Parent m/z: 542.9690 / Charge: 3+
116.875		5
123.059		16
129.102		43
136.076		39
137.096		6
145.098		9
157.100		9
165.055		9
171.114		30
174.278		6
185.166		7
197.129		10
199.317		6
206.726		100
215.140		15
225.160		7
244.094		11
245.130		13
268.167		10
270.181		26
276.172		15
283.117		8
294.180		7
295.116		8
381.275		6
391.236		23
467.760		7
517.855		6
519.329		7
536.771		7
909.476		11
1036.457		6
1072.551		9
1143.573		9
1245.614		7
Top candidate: IGVITAYNEFKPFK - confident
Mods: none | Calculated monoisotopic mass: 1625.8817 Da | Error: +2.1 ppm | Explained intensity: 44% | Bonds covered: 8 of 13 | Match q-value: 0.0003 | From protein: ATPase (PFDSM3638_07375, A0A5C0XWD0) | Species: Pyrococcus furiosus | Order taken from the database: I1-G2, I4-T5, N8-F10, F13-K14
Peak annotations: 129.102 y1-H2O, 136.076 Y immonium, 171.114 b2, 270.181 b3, 391.236 y3, 276.172 y2-H2O, 909.476 y7, 1072.551 y8, 1143.573 y9, 519.329 y4, 536.771 y8 2+, 294.180 y2

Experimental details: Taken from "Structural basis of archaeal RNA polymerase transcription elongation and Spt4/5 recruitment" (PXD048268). Organism of origin: Pyrococcus furiosus. The peptides result from digestion with trypsin. What were the spectra measured on? Q Exactive HF.